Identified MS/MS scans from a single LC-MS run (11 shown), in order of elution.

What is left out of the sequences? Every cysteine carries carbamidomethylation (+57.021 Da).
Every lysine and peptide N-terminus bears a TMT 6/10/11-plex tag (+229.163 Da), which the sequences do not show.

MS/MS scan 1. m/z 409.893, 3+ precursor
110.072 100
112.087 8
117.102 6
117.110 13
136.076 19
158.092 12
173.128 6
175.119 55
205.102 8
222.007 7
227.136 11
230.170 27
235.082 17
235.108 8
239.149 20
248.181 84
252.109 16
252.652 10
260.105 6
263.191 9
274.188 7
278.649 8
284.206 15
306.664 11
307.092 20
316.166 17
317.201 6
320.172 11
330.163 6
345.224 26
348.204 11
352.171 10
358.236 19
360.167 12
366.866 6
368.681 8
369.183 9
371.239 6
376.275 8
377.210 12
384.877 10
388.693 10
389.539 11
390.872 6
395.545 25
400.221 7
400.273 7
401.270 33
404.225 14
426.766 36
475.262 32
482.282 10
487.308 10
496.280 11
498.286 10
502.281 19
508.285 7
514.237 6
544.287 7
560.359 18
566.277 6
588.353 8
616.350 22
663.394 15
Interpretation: GLSEHAQTR, probability 99%
Peak identities: 110.07 H immonium; 175.12 y1; 475.26 y4; 230.17 intact tag; 616.35 b4; 404.23 y3; 158.09 y1-NH3; 377.21 b5²⁺; 306.66 y5²⁺; 487.31 b3; 112.09 R-NH3 immonium; 588.35 a4; 400.27 b2; 330.16 int(LSE)

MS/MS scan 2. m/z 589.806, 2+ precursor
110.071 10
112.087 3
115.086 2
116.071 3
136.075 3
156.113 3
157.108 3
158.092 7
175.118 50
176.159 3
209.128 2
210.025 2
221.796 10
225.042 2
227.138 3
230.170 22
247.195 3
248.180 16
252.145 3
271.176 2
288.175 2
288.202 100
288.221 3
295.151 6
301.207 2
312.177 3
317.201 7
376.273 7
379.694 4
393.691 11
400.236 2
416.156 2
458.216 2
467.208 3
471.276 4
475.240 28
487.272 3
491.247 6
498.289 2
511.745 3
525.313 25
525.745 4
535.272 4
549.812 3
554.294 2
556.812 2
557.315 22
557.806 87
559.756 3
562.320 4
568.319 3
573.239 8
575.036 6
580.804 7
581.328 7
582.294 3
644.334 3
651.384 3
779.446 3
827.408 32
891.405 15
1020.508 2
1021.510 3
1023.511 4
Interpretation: SM(ox)APGSDIR, probability 95%
Peak identities: 288.20 y2; 557.81 prec-CH4SO²⁺; 175.12 y1; 827.41 b7-CH4SO; 230.17 intact tag; 891.41 b7; 580.80 prec-H2O²⁺; 317.20 b1; 158.09 y1-NH3; 471.28 b3-CH4SO; 535.27 b3; 157.11 y1-H2O; 112.09 R-NH3 immonium; 644.33 y6; 400.24 b2-CH4SO; 271.18 y2-NH3

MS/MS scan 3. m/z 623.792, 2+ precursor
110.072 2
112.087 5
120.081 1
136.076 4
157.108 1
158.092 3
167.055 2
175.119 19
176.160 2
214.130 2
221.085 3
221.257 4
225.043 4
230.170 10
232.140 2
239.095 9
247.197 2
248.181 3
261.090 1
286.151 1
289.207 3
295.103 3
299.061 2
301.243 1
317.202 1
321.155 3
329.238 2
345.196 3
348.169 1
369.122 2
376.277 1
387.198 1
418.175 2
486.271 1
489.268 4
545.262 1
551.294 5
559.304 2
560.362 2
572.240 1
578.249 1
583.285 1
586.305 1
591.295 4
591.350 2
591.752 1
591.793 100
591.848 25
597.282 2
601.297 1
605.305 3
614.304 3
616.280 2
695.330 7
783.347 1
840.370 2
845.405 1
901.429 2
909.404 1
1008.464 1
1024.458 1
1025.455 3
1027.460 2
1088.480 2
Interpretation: SM(ox)GECVYR, probability 90%
Peak identities: 591.79 prec-CH4SO²⁺; 175.12 y1; 230.17 intact tag; 112.09 R-NH3 immonium; 136.08 Y immonium; 289.21 a1; 158.09 y1-NH3; 321.16 y2-NH3; 597.28 y4; 909.40 b6; 317.20 b1; 586.31 b4-CH4SO; 845.41 b6-CH4SO; 157.11 y1-H2O; 783.35 y6; 1008.46 b7-CH4SO

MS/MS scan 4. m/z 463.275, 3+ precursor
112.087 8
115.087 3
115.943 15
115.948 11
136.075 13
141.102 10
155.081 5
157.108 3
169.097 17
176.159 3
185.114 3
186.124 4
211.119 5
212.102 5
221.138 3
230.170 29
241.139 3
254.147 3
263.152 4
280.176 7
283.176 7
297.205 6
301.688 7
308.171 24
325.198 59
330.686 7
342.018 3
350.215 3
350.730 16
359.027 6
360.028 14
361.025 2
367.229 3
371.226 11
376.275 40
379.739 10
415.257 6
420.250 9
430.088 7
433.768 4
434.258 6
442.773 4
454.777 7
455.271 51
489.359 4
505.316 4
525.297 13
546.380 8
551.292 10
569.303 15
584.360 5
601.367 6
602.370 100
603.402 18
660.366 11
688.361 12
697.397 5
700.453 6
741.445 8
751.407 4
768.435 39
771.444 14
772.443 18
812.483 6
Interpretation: HTGYPGGIK, probability 99%
Peak identities: 376.28 y1; 230.17 intact tag; 603.40 y4; 350.73 y5²⁺; 525.30 b3; 136.08 Y immonium; 688.36 b4; 660.37 a4; 546.38 y3; 700.45 y5; 263.15 b3²⁺; 489.36 y2; 367.23 b1; 254.15 b3-H2O²⁺

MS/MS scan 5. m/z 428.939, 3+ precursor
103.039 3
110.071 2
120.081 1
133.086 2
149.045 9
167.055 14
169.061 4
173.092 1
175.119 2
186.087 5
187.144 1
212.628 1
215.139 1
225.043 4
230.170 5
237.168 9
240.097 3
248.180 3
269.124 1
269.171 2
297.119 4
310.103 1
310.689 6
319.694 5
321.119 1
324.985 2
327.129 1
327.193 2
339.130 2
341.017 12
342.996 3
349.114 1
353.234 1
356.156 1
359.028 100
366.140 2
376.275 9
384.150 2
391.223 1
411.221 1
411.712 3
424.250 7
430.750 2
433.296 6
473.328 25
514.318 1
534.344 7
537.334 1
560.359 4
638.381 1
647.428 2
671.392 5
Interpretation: GHLTLTGK, probability 99%
Peak identities: 376.28 y1; 424.25 b2; 534.34 y3; 310.69 b4-H2O²⁺; 433.30 y2; 319.69 b4²⁺; 230.17 intact tag; 647.43 y4; 110.07 H immonium; 269.17 b3²⁺; 537.33 b3; 638.38 b4; 212.63 b2²⁺

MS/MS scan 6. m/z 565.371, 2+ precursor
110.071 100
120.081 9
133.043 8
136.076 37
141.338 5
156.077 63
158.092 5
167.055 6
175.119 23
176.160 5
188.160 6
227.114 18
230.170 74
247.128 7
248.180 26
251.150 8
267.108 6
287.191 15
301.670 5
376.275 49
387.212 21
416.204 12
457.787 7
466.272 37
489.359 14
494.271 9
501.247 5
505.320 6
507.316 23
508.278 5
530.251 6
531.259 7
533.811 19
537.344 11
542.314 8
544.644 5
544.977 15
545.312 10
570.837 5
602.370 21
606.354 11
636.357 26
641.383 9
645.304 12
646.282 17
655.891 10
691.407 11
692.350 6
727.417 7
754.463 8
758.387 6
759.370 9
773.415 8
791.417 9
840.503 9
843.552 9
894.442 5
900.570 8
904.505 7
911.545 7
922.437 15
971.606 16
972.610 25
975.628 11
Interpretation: GPSAVIK, probability 90%
Peak identities: 230.17 intact tag; 376.28 y1; 287.19 b1; 489.36 y2; 641.38 b5; 843.55 y6; 754.46 b6; 542.31 b4

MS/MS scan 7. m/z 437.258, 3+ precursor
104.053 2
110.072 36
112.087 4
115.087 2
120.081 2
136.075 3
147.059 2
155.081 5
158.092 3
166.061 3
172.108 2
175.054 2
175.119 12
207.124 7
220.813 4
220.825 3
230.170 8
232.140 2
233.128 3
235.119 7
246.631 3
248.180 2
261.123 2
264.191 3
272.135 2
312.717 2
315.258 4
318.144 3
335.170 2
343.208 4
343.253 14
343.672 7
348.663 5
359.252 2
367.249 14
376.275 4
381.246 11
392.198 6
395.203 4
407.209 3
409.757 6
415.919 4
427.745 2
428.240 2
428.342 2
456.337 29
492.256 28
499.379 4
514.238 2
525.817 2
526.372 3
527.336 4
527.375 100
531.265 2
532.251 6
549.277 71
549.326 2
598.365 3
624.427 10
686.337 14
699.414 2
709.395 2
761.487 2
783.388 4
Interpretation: LLAPHGPYGR, probability 99%
Peak identities: 527.38 b3; 549.28 y5; 110.07 H immonium; 456.34 b2; 492.26 y4; 343.25 b1; 686.34 y6; 175.12 y1; 381.25 b5²⁺; 624.43 b4; 230.17 intact tag; 343.67 y6²⁺; 235.12 int(PH); 207.12 int(PH-CO); 409.76 b6²⁺; 392.20 y7²⁺; 532.25 y5-NH3; 155.08 int(GP); 315.26 a1; 395.20 y3; 112.09 R-NH3 immonium; 499.38 a3; 783.39 y7; 136.08 Y immonium; 318.14 int(GPY); 158.09 y1-NH3; 246.63 y4²⁺; 233.13 int(PY-CO); 232.14 y2; 261.12 int(PY); 761.49 b5; 428.34 a2

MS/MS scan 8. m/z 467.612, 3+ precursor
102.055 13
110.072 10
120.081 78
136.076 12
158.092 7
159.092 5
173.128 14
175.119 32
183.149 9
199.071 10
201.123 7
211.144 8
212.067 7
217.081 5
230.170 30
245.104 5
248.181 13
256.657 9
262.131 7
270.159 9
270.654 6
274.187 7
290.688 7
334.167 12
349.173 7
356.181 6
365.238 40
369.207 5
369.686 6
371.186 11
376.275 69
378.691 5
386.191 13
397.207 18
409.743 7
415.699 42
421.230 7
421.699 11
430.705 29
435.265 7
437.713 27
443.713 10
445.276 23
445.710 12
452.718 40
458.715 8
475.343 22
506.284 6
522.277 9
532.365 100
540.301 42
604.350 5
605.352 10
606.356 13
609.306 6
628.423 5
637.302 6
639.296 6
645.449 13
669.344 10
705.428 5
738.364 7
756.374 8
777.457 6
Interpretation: FYESLGVK, probability 99%
Peak identities: 532.37 y3; 120.08 F immonium; 376.28 y1; 540.30 b2; 230.17 intact tag; 475.34 y2; 645.45 y4; 102.06 E immonium; 136.08 Y immonium; 669.34 b3; 756.37 b4; 738.36 b4-H2O; 628.42 y4-NH3

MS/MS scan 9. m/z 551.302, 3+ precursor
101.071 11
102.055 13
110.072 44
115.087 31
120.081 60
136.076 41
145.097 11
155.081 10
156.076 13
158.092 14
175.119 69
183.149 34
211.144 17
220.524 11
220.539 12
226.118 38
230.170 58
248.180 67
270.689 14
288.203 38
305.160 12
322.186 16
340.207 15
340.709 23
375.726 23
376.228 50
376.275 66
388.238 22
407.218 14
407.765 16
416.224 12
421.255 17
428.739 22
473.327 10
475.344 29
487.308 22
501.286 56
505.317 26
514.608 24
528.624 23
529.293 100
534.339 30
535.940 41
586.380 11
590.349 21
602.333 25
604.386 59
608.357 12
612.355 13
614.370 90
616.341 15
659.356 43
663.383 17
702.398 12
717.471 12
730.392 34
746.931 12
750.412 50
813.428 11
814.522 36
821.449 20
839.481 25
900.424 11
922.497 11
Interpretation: SAVDGATASELVFR, probability 99%
Peak identities: 175.12 y1; 120.08 F immonium; 230.17 intact tag; 750.41 y6; 659.36 b5; 730.39 b6; 534.34 y4; 602.33 b4; 487.31 b3; 388.24 b2; 821.45 y7; 663.38 y5; 421.26 y3; 322.19 y2; 158.09 y1-NH3; 102.06 E immonium; 305.16 y2-NH3; 702.40 a6; 922.50 y8; 813.43 b7-H2O

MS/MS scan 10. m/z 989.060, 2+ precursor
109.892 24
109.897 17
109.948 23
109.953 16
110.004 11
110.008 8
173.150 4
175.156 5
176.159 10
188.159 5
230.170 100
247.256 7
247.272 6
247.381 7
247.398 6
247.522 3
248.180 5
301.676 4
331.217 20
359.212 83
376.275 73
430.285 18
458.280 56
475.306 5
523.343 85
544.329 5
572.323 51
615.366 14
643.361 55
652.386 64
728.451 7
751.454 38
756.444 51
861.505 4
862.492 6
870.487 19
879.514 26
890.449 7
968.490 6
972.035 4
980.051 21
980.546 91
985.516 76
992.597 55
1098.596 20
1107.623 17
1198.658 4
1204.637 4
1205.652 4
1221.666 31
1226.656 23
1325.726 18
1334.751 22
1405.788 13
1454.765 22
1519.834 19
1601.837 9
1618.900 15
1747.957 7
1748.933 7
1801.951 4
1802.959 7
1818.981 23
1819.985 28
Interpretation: EVNALNDLQVEFK, probability 99%
Peak identities: 230.17 intact tag; 980.55 prec-NH3²⁺; 523.34 y2; 359.21 b1; 985.52 b7; 376.28 y1; 652.39 y3; 458.28 b2; 992.60 y6; 643.36 b4; 756.44 b5; 572.32 b3; 751.45 y4; 1221.67 y8; 879.51 y5; 1226.66 b9; 1454.77 b11; 1334.75 y9; 980.05 prec-H2O²⁺; 1098.60 b8; 331.22 a1; 870.49 b6; 1519.83 y11; 1325.73 b10; 430.29 a2; 1107.62 y7; 1618.90 y12; 615.37 a4; 1405.79 y10; 1601.84 b12; 728.45 a5; 968.49 b7-NH3; 862.49 y5-NH3; 544.33 a3; 1204.64 y8-NH3; 1198.66 a9; 861.51 y5-H2O

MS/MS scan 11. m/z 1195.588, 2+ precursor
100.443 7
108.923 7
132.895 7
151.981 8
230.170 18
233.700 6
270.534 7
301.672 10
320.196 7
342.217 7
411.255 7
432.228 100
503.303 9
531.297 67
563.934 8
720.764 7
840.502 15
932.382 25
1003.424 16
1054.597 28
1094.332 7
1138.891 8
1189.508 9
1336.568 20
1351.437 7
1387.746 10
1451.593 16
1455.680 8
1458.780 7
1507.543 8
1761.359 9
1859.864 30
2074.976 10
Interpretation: SDVPVLVDFWAPWCGPCR, probability 90%
Peak identities: 432.23 b2; 531.30 b3; 1859.86 y15; 1054.60 b8; 932.38 y7; 1336.57 y10; 230.17 intact tag; 1451.59 y11; 1003.42 y8; 840.50 b6; 1387.75 b10; 503.30 a3; 1189.51 y9; 1458.78 b11

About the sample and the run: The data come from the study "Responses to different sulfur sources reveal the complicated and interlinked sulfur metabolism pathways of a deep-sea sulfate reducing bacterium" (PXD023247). The biological source of the sample is Oceanidesulfovibrio marinus. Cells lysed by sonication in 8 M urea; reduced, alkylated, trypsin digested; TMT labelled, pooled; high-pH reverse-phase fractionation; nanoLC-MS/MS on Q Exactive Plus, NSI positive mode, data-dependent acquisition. Recorded for this sample: run type: fraction series; strain: CS1; material: cells. The proteins underwent trypsin digestion. Recorded with HCD fragmentation (instrument: Q Exactive Plus).